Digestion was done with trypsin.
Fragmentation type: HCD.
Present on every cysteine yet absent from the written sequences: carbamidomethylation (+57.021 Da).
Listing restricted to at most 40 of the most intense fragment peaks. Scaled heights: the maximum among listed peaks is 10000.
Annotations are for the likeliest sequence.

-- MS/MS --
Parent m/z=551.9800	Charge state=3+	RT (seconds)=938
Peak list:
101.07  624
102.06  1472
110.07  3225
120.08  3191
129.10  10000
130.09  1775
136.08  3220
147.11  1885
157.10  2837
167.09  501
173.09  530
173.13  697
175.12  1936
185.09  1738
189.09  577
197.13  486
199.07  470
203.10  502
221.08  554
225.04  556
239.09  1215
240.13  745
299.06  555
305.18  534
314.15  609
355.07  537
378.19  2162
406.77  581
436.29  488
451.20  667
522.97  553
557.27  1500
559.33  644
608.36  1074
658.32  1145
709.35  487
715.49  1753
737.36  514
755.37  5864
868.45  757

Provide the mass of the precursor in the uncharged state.
Result 1652.918 Da; calc: (m/z − 1.00728) × 3.

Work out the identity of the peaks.
147.11 is y1; 305.18 is y3; 557.27 is y5; 658.32 is y6; 755.37 is y7; 378.19 is y7 2+; 868.45 is y8; 522.97 is y14 3+; 185.09 is b2; 559.33 is b5; 129.10 is y1-H2O; 130.09 is y1-NH3; 737.36 is y7-H2O; 314.15 is b3-H2O; 157.10 is a2; 451.20 is int. PTHD; 110.07 is H immonium; 120.08 is F immonium

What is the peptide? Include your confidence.
SPFKVKVLPTHDASK (confidence 0.99)